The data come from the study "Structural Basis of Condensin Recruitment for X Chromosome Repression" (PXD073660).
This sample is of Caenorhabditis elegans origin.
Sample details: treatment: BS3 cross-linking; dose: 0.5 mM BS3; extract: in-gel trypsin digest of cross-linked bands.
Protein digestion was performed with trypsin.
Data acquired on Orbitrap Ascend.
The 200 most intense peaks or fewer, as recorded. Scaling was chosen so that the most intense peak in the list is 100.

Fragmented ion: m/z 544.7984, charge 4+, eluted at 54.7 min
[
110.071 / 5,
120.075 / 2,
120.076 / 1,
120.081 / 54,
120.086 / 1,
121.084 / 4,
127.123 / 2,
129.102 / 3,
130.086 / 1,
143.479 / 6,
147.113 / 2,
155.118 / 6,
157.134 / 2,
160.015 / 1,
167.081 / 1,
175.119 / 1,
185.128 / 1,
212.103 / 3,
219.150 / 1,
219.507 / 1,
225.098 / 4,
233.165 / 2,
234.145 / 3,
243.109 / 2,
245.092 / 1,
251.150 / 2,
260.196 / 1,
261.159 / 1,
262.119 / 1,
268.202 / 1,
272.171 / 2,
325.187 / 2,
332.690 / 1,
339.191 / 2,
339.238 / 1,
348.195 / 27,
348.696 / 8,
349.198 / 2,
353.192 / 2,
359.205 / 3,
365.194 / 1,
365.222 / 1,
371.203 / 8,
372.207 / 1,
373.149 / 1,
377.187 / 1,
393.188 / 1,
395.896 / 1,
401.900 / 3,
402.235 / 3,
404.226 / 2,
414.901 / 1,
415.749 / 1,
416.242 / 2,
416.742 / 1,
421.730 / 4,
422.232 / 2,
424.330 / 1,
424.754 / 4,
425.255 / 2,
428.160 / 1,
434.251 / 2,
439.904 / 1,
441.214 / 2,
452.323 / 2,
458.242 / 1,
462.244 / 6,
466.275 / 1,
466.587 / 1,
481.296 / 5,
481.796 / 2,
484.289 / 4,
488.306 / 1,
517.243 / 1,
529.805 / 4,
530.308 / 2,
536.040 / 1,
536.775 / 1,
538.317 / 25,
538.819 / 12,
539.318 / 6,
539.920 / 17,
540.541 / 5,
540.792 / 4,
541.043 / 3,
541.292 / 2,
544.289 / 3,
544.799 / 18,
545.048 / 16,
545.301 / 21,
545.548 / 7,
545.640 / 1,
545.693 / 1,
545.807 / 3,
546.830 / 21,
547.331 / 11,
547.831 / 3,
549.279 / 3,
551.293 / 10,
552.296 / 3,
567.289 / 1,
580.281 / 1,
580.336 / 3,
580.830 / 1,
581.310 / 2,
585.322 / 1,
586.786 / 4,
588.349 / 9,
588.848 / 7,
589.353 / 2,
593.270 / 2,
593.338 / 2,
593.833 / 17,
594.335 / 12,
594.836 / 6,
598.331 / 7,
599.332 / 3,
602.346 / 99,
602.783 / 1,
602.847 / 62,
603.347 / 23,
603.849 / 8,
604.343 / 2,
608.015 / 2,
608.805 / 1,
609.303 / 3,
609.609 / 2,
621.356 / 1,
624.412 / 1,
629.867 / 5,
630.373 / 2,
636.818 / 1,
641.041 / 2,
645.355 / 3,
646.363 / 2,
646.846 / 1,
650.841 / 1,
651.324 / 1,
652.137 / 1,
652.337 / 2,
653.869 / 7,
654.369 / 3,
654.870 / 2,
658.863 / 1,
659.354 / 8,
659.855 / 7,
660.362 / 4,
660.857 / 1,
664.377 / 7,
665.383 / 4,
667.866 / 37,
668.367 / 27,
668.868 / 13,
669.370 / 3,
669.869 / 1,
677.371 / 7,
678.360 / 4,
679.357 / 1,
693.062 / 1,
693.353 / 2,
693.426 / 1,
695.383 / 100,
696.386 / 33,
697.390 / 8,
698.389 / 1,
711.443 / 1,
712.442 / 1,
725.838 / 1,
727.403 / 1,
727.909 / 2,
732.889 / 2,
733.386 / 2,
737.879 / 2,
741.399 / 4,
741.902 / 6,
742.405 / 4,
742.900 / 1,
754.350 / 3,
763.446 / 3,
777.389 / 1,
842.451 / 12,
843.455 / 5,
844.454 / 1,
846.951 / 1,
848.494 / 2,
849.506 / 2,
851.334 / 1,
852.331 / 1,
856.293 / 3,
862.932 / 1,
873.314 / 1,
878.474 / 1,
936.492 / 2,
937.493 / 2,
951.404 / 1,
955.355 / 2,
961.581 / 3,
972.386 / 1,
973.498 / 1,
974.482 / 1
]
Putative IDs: {"[Delta:H(2)C(2)]-KLALTASHINQMFPNIHSK": "good"}
Mods: an acetaldehyde adduct on the N-terminus
Calculated mass: 2175.1623 Da
Backbone bonds with an ion: 17 of 18
Taxon: Caenorhabditis elegans
Stretches of unproven order: T5-A6
What each peak is: y6 (695.383) | b11²⁺ (602.346) | b11²⁺ M+1 (602.847) | imm(F) (120.081) | b12²⁺ (667.866) | y6 M+1 (696.386) | b12²⁺ M+1 (668.367) | y6²⁺ (348.195) | b10²⁺ (538.317) | b11²⁺ M+2 (603.347) | p⁴⁺ M+2 (545.301) | p⁴⁺ (544.799) | b11-NH3²⁺ (593.833) | p⁴⁺ M+1 (545.048) | b12²⁺ M+2 (668.868) | b11-NH3²⁺ M+1 (594.335) | y7 (842.451) | b10²⁺ M+1 (538.819) | y6²⁺ M+1 (348.696) | y6 M+2 (697.390) | b12-NH3²⁺ (659.354) | b11²⁺ M+3 (603.849) | y3 (371.203) | p⁴⁺ M+3 (545.548) | y5 (598.331) | b12-NH3²⁺ M+1 (659.855) | b11-NH3²⁺ M+2 (594.836) | b13²⁺ M+1 (741.902) | b10²⁺ M+2 (539.318) | b1 (155.118) | internal PNIH (462.244) | y7 M+1 (843.455) | b9²⁺ (481.296) | imm(H) (110.071) | p-NH3⁴⁺ (540.541) | p-NH3⁴⁺ M+1 (540.792) | y4 (484.289) | b13²⁺ (741.399) | b12-NH3²⁺ M+2 (660.362) | b8²⁺ (424.754) | imm(F) M+1 (121.084) | y6-NH3 (678.360) | b13²⁺ M+2 (742.405) | internal SH (225.098) | b10-NH3²⁺ (529.805) | y7²⁺ (421.730) | y2 (234.145) | b11³⁺ (401.900) | internal PNIHS (549.279) | b11³⁺ M+1 (402.235) | b9 (961.581) | internal PN (212.103) | y5 M+1 (599.332) | p-NH3⁴⁺ M+2 (541.043) | y1-H2O (129.102) | b12²⁺ M+3 (669.370) | b4 (452.323) | b8 (848.494) | y6-H2O²⁺ (339.191) | internal NQ (243.109) | y6²⁺ M+2 (349.198) | b8²⁺ M+1 (425.255) | b13-NH3²⁺ (732.889) | internal PNI (325.187) | y1 (147.113) | internal LA-CO (157.134) | y7²⁺ M+1 (422.232) | b11-H2O²⁺ (593.338) | p-NH3⁴⁺ M+3 (541.292) | y3-H2O (353.192) | b9²⁺ M+1 (481.796) | b8-NH3²⁺ (416.242) | b13-NH3²⁺ M+1 (733.386) | y5-NH3 (581.310) | internal HI (251.150) | b10-NH3²⁺ M+1 (530.308) | a1 (127.123) | y15²⁺ (862.932) | y7 M+2 (844.454) | y6 M+3 (698.389) | y4-H2O (466.275) | b15²⁺ (846.951) | b7 (711.443) | b6 (624.412) | y8 (973.498) | y1-NH3 (130.086) | y6-NH3 M+1 (679.357) | b3 (339.238) | b2 (268.202) | y3 M+1 (372.207) | b7-H2O (693.426) | b12-H2O²⁺ (658.863) | b13²⁺ M+3 (742.900) | internal LA (185.128) | b8-H2O²⁺ (415.749) | b7 M+1 (712.442) | b8-NH3²⁺ M+1 (416.742) | a4 (424.330) | internal HIN (365.194)